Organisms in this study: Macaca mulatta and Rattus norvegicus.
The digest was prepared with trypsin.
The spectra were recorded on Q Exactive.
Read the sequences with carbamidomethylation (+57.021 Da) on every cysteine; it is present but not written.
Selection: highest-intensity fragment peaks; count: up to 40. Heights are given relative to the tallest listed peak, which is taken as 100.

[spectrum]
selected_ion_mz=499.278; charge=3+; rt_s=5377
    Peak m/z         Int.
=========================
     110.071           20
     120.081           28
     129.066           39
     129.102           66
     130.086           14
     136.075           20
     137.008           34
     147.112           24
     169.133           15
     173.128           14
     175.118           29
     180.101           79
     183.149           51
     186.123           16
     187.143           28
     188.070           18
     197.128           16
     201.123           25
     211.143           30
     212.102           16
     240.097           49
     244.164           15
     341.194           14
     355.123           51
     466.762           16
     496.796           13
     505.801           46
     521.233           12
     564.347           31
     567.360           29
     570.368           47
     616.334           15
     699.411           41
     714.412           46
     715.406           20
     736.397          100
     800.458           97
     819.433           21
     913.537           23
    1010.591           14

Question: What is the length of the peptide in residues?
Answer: Number of residues: 13.

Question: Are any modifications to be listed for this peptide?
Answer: Modifications to report: none.

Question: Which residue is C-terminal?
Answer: Lysine, symbol K.

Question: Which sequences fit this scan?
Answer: EQDLPLTEAVRPK (prob. 90%)

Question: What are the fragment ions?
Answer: y_1 = 147.112; y_2 = 244.164; y_5 = 570.368; y_6 = 699.411; y_7 = 800.458; y_8 = 913.537; y_9 = 1010.591; y_9^2 = 505.801; y_1-H2O = 129.102; y_1-NH3 = 130.086; y_9-H2O^2 = 496.796; b_2-H2O = 240.097; b_3-H2O = 355.123

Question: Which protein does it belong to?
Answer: Synapse-associated protein 1 (SYAP1, G7NSB4, Macaca mulatta), residues 235 to 247.